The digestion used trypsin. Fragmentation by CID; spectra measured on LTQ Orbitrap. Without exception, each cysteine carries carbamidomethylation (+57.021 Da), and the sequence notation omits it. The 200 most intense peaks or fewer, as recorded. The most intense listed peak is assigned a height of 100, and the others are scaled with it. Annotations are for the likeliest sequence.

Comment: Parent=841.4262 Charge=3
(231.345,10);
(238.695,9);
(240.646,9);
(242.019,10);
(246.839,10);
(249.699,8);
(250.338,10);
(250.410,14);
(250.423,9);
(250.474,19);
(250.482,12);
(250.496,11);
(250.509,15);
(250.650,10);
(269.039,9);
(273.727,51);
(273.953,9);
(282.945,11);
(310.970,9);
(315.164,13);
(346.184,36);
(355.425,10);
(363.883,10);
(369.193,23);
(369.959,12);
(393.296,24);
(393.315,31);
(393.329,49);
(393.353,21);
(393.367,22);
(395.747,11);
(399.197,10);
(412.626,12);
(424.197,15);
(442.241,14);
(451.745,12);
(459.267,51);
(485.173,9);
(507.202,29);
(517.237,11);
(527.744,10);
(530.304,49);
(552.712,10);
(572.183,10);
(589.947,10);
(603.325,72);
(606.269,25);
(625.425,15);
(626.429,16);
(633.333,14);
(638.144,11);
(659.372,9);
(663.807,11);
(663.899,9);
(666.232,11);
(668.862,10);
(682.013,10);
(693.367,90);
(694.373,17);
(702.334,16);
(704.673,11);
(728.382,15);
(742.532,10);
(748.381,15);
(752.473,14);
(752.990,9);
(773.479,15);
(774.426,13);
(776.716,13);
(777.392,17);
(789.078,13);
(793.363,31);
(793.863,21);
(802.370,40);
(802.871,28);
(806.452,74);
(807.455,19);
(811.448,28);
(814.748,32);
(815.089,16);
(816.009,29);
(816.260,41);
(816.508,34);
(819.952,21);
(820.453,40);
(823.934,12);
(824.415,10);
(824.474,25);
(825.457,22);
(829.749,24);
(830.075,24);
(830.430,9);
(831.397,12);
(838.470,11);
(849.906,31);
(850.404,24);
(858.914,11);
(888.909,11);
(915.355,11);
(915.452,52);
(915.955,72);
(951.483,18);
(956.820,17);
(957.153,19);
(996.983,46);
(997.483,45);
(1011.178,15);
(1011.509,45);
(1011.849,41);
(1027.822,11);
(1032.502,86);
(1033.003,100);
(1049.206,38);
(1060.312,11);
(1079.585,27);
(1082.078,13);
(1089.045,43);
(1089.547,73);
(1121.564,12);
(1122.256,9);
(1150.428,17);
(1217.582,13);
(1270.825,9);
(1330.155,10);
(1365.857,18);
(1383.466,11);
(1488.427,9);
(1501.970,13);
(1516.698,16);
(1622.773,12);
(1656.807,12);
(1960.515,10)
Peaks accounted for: 346.184: y3 +NGR, 459.267: y4 +L, 530.304: y5 +A, 693.367: y6 +Y, 806.452: y7 +I, 1082.078: y19(2+), 789.078: y21(3+) +AM, 507.202: b4, 606.269: b5 +V, 1217.582: b10, 1516.698: b13 +NAN, 802.370: b14(2+) +S, 858.914: b15(2+) +I, 915.452: b16(2+) +I, 996.983: b17(2+) +Y, 1032.502: b18(2+) +A, 1089.045: b19(2+) +L, 442.241: y4-17, 793.363: b14-18(2+), 849.906: b15-18(2+), 315.164: NSI internal, 694.373: y6+i, 793.863: b14-18(2+)+i, 802.871: b14(2+)+i, 807.455: y7+i, 850.404: b15-18(2+)+i, 915.955: b16(2+)+i, 997.483: b17(2+)+i, 1033.003: b18(2+)+i, 1089.547: b19(2+)+i
Best match: [Carbamyl]-NAMFVPHYTLNANSIIYALNGR
ID confidence: more likely than not
Measured neutral mass: 2521.257 Da